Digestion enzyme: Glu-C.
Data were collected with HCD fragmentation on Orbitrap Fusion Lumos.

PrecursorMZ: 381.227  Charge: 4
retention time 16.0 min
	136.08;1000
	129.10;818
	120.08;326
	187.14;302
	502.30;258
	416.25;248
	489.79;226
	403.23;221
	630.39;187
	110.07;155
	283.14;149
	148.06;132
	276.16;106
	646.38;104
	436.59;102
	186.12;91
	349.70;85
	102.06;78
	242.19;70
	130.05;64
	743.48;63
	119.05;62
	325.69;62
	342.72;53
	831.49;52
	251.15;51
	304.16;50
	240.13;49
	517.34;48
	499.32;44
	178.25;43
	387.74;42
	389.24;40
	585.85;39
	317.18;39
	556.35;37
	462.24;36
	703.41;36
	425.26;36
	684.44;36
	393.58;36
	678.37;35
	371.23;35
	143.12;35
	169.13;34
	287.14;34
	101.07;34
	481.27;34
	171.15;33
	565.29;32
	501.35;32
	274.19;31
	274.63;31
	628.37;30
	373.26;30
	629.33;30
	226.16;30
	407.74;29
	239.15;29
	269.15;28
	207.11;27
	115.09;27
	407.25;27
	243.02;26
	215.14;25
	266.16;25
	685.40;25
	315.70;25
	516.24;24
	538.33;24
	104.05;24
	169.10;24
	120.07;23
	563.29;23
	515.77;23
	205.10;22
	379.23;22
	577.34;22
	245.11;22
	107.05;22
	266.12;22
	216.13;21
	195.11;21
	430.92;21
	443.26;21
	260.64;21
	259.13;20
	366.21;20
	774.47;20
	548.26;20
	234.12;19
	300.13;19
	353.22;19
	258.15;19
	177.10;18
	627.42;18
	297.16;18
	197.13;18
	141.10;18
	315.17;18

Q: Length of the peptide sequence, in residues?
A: Number of residues: 13.

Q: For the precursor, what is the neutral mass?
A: First m/z − 1.00728, then × 4: 1520.879 Da.

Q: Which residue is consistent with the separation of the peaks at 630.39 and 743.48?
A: gap=113.09; residue=leucine or isoleucine (L/I); residue mass=113.08

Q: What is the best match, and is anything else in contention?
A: TLHKNNALKVVRE [0.99]

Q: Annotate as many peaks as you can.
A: 187.14: a2 | 502.30: y4 | 403.23: y3 | 630.39: y5 | 110.07: H immonium | 148.06: y1 | 436.59: y11 3+ | 102.06: E immonium | 130.05: y1-H2O | 743.48: y6 | 304.16: y2 | 585.85: y10 2+ | 287.14: y2-NH3 | 215.14: b2 | 315.70: y5 2+ | 577.34: y10-NH3 2+ | 300.13: int NNA | 197.13: b2-H2O

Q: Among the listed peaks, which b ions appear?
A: b2.

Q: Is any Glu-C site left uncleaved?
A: There are none.

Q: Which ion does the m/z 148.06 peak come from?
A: The ion at m/z 148.06 is y1, corresponding to the last residue (E), charge 1+.

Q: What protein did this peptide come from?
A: Myosin-10 (MYH10, P35580), residues 1103 to 1115.